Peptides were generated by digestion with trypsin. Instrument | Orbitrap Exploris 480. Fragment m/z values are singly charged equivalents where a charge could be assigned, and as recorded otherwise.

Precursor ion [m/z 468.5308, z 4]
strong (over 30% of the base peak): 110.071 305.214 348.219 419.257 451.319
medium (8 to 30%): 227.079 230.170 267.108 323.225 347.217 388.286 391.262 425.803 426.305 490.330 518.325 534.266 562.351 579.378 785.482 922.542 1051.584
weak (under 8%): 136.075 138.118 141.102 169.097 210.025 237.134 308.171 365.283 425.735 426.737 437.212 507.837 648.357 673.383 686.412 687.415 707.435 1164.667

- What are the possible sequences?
  (tmtpro)-NVPAVHELQQK(tmtpro)
Assignment confidence: 99%

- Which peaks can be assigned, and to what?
  110.07 is imm H, 141.10 is internal-PA-CO, 169.10 is internal-PA, 237.13 is internal-VH, 267.11 is internal-HE, 305.21 is cleaved tag, 308.17 is internal-AVH, 391.26 is a1, 419.26 is b1, 437.21 is internal-AVHE, 451.32 is y1, 490.33 is a2, 518.33 is b2, 534.27 is internal-PAVHE, 562.35 is y2-NH3, 579.38 is y2, 686.41 is b4, 707.44 is y3, 785.48 is b5, 922.54 is b6, 1051.58 is b7, 1164.67 is b8

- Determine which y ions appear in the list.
  y1, y2 and y3.

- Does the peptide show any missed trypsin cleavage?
  Count: 0.